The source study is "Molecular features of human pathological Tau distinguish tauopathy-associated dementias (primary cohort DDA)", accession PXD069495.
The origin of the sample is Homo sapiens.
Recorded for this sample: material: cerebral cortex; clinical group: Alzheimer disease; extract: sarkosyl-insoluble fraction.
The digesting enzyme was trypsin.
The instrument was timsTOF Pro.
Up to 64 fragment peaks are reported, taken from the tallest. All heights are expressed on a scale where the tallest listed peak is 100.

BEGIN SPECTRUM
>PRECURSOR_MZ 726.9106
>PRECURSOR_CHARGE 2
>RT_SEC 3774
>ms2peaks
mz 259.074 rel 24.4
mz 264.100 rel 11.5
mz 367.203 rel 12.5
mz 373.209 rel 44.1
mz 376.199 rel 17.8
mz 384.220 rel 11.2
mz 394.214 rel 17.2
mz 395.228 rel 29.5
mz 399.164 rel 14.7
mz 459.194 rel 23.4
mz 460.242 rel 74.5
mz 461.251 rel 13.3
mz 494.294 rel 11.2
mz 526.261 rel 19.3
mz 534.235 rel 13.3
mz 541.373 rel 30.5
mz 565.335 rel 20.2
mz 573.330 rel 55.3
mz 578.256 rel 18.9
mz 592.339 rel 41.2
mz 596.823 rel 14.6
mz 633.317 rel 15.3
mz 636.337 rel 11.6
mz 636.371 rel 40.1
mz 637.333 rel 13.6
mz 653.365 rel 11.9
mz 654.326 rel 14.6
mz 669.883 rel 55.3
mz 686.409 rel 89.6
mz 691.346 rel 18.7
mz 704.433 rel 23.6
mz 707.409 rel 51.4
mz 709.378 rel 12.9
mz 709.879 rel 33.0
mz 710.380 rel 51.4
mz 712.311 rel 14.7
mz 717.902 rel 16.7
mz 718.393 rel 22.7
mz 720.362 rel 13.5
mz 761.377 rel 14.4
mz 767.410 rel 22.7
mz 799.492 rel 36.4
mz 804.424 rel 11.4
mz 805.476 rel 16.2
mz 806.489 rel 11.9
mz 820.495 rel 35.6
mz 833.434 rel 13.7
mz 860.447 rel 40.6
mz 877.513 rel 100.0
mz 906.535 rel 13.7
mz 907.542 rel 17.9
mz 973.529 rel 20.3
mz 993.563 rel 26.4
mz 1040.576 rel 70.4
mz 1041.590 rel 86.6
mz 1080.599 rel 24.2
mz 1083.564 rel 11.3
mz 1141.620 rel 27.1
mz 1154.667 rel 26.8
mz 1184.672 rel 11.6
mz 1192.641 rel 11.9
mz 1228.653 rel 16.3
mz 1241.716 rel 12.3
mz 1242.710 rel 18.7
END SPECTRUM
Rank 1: NPSINQILLSPEK 0.99
Modifications: none
Elemental formula: C64H109N17O21
Calculated mass: 1451.7984 Da
Precursor error: +5.7 ppm
Intensity explained: 39%
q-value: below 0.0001
Protein: Proteasome activator complex subunit 4 (PSME4, Q14997)
Protein's organism: Homo sapiens
Marked peaks:
mz,ion
686.409,y6
1041.590,y9
460.242,y4
573.330,y5
669.883,y12^2+
373.209,y3
799.492,y7
1154.667,y10
993.563,b9
1080.599,b10
718.393,prec-NH3^2+
767.410,b7
526.261,b5
1242.710,y11 13C
394.214,b4-H2O
717.902,prec-H2O^2+
654.326,b6
1241.716,y11
653.365,internal PSINQI